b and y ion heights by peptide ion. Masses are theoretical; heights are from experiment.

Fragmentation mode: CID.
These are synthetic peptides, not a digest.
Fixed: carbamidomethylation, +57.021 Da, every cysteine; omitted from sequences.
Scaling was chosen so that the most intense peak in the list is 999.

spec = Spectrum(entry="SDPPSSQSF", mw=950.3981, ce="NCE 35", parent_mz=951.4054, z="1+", mz=[571.2358, 652.2937, 699.2944, 749.3464, 786.3264], RelativeIntensity=[20, 20, 180, 999, 110], ann=["b6", "y6", "b7", "y7", "b8"])

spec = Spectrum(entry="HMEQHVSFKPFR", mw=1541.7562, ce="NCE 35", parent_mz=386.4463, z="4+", mz=[175.1190, 183.1165, 199.5783, 210.1237, 221.7604, 261.1500, 263.6076, 269.1067, 274.1712, 294.1728, 322.1874, 332.1370, 339.8591, 347.7054, 375.5150, 391.2214, 398.1493, 407.8660, 419.2401, 425.1872, 425.5595, 440.7556, 456.8888, 469.2397, 498.7214, 509.2851, 526.2078, 547.3351, 562.7689, 573.3143, 637.8356, 663.2668, 694.4035, 762.3351, 849.3672, 996.4356], RelativeIntensity=[140, 70, 30, 410, 20, 30, 20, 100, 50, 20, 210, 460, 130, 30, 150, 70, 90, 50, 999, 200, 90, 290, 60, 260, 130, 120, 130, 90, 140, 200, 30, 110, 20, 30, 20, 10], ann=["y1", "y4^3", "b3^2", "y3^2", "b5^3", "y6^3", "b4^2", "b2", "y4^2", "y7^3", "y2", "b5^2", "y8^3", "y5^2", "b9^3", "y6^2", "b3", "b10^3", "y3", "b7^2", "y10^3", "y7^2", "b11^3", "y11^3", "b8^2", "y8^2", "b4", "y4", "b9^2", "y9^2", "y10^2", "b5", "y5", "b6", "b7", "b8"])

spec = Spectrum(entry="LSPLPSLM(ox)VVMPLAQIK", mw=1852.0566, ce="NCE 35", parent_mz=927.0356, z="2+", mz=[298.1761, 388.2554, 411.2602, 459.2926, 508.3130, 595.3450, 669.4294, 708.4291, 721.9091, 778.4512, 800.4698, 826.9775, 855.4645, 870.4935, 899.5383, 954.5328, 998.6067, 1053.6013, 1145.6421, 1184.6417, 1258.7262, 1345.7582, 1394.7786, 1442.8109, 1465.8157, 1593.8743], RelativeIntensity=[20, 20, 50, 30, 20, 20, 240, 30, 989, 30, 230, 999, 30, 90, 200, 30, 100, 100, 170, 100, 40, 30, 20, 410, 10, 20], ann=["b3", "y3", "b4", "y4", "b5", "b6", "y6", "b7", "y13^2", "y14^2", "y7", "y15^2", "b8", "y16^2", "y8", "b9", "y9", "b10", "y10", "b11", "y11", "y12", "b13", "y13", "b14", "b15"])

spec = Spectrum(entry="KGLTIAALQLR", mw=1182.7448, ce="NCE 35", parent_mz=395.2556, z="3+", mz=[175.1190, 186.1237, 200.6314, 208.6344, 257.1734, 265.1765, 288.2030, 292.6920, 299.2078, 300.6950, 328.2105, 336.2136, 384.7525, 400.2554, 416.2616, 443.2794, 448.7818, 499.8215, 505.3239, 513.3395, 528.3322, 529.3456, 584.3766, 600.3828, 655.4138, 671.4199, 768.4978], RelativeIntensity=[80, 10, 20, 50, 10, 390, 390, 400, 30, 470, 519, 549, 789, 90, 999, 20, 250, 30, 70, 829, 30, 599, 490, 360, 619, 90, 50], ann=["y1", "b2", "b4^2", "y3^2", "b5^2", "y4^2", "y2", "b6^2", "b3", "y5^2", "b7^2", "y6^2", "b8^2", "b4", "y3", "y8^2", "b9^2", "y9^2", "b10^2", "b5", "y10^2", "y4", "b6", "y5", "b7", "y6", "b8"])

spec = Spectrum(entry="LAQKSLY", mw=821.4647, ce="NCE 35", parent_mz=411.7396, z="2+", mz=[182.0812, 185.1284, 295.1652, 313.1870, 319.6790, 321.2027, 355.1976, 382.1973, 441.2820, 510.2922, 528.3140, 638.3508, 641.3981, 709.3879], RelativeIntensity=[350, 380, 30, 80, 120, 10, 60, 20, 30, 200, 50, 999, 470, 190], ann=["y1", "b2", "y2", "b3", "y5^2", "b6^2", "y6^2", "y3", "b4", "y4", "b5", "y5", "b6", "y6"])